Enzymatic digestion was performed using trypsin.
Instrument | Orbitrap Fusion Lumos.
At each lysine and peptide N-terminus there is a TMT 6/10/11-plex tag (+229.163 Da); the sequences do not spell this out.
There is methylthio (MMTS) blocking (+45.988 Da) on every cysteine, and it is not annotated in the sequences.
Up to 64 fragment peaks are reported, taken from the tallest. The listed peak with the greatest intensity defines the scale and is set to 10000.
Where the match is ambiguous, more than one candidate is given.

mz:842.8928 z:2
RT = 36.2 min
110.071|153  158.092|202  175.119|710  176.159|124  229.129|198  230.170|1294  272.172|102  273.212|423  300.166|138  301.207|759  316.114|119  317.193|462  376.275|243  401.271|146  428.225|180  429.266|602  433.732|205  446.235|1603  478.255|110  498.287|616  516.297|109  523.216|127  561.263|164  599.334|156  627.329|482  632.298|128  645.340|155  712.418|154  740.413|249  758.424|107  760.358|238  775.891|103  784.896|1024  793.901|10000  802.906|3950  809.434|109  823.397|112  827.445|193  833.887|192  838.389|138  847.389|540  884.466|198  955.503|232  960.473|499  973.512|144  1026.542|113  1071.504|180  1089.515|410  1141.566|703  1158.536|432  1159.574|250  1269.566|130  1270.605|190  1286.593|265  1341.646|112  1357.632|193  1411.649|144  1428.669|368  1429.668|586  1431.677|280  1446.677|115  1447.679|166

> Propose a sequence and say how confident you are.
AQS[Phospho]ELSGAADEAAR (almost certain, 99%)

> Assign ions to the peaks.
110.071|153 [?]  158.092|202 [y1-NH3]  175.119|710 [y1]  176.159|124 [?]  229.129|198 [y2-NH3]  230.170|1294 [intact tag]  272.172|102 [?]  273.212|423 [a1]  300.166|138 [y3-NH3]  301.207|759 [b1]  316.114|119 [int. ADE]  317.193|462 [y3]  376.275|243 [?]  401.271|146 [a2]  428.225|180 [y4-H2O]  429.266|602 [b2]  433.732|205 [?]  446.235|1603 [y4]  478.255|110 [?]  498.287|616 [b3-H3PO4]  516.297|109 [?]  523.216|127 [?]  561.263|164 [y5]  599.334|156 [?]  627.329|482 [b4-H3PO4]  632.298|128 [y6]  645.340|155 [?]  712.418|154 [?]  740.413|249 [b5-H3PO4]  758.424|107 [?]  760.358|238 [y8]  775.891|103 [?]  784.896|1024 [?]  793.901|10000 [parent-H3PO4^2+]  802.906|3950 [?]  809.434|109 [?]  823.397|112 [?]  827.445|193 [b6-H3PO4]  833.887|192 [parent-H2O^2+]  838.389|138 [b5]  847.389|540 [y9]  884.466|198 [b7-H3PO4]  955.503|232 [b8-H3PO4]  960.473|499 [y10]  973.512|144 [?]  1026.542|113 [b9-H3PO4]  1071.504|180 [y11-H2O]  1089.515|410 [y11]  1141.566|703 [b10-H3PO4]  1158.536|432 [y12-H3PO4]  1159.574|250 [?]  1269.566|130 [?]  1270.605|190 [b11-H3PO4]  1286.593|265 [y13-H3PO4]  1341.646|112 [b12-H3PO4]  1357.632|193 [?]  1411.649|144 [?]  1428.669|368 [?]  1429.668|586 [?]  1431.677|280 [?]  1446.677|115 [?]  1447.679|166 [?]